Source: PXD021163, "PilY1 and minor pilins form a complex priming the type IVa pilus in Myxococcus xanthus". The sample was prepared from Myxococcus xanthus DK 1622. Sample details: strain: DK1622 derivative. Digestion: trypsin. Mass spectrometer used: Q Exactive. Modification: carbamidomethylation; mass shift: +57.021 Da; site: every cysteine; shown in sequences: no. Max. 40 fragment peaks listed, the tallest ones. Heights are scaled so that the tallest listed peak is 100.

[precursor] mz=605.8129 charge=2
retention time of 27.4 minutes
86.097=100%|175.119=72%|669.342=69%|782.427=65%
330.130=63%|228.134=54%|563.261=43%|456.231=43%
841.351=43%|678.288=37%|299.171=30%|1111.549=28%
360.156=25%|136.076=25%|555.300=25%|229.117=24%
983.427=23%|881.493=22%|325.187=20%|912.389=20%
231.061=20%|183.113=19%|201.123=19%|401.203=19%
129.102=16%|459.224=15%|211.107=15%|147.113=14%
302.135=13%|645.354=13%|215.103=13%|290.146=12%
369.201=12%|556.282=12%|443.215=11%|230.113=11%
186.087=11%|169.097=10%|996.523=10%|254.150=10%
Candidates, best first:
1. VDDVLNVSGHR, 0.99
Mods: none
Calculated monoisotopic mass: 1209.6102 Da
Mass error: +0.9 ppm
Share of listed intensity explained: 57%
Bonds covered: 9 of 10
Organism: Myxococcus xanthus
Measured neutral mass: 1209.611 Da
Residues the ladder does not order: G9-H10
Peaks accounted for:
86.097,imm(L/I)
175.119,y1
215.103,b2
228.134,internal-LN
231.061,internal-DD
302.135,a3
330.130,b3
369.201,y3
443.215,internal-DDVL
456.231,y4
555.300,y5
556.282,y10^2
669.342,y6
782.427,y7
881.493,y8
996.523,y9
1111.549,y10